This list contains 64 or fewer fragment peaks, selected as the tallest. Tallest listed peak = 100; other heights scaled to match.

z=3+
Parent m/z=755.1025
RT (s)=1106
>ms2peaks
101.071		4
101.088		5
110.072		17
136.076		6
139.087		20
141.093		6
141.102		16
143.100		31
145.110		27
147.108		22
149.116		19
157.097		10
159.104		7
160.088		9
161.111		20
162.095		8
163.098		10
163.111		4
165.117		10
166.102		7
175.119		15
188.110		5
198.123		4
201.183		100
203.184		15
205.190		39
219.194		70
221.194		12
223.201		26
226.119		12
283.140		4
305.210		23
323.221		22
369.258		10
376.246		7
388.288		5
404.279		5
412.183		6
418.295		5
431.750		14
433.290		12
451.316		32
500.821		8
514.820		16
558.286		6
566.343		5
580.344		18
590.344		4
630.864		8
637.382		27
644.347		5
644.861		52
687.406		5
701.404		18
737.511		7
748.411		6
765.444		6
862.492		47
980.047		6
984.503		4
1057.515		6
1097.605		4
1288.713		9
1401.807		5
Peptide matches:
1) [iTRAQ8plex]-K[iTRAQ8plex]QYMELPQGEK[iTRAQ8plex] (confidence 99%)
Elemental formula: C80[13C]21H167N24[15N]3O28S | Mass error: +2.1 ppm | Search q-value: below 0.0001 | Protein match: Glutamine synthetase (A0A3Q1FN34) | Measured neutral mass: 2262.286 Da | Order not shown by the fragments: G9-E10
Fragment matches: 101.071 (immonium Q); 136.076 (immonium Y); 283.140 (internal PQG); 305.210 (tag ion); 369.258 (b1++); 412.183 (internal PQGE); 431.750 (y5++); 433.290 (b2++); 451.316 (y1); 514.820 (b3++); 580.344 (b4++); 637.382 (y3); 644.861 (b5++); 701.404 (b6++); 737.511 (b1); 748.411 (y4-NH3); 765.444 (y4); 862.492 (y5); 1288.713 (b5); 1401.807 (b6)

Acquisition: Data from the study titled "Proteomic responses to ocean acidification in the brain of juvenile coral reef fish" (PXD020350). Species: Acanthochromis polyacanthus. Recorded for this sample: material: whole brain; time: juvenile, 5 weeks old; extract: protein, tryptic peptides, SCX fractionated; mixed channels: control and elevated CO2 (short-term, long-term, inter-generational) for sensitive and tolerant parental phenotypes. Enzyme used for proteolysis: trypsin. Instrument used: Q Exactive HF.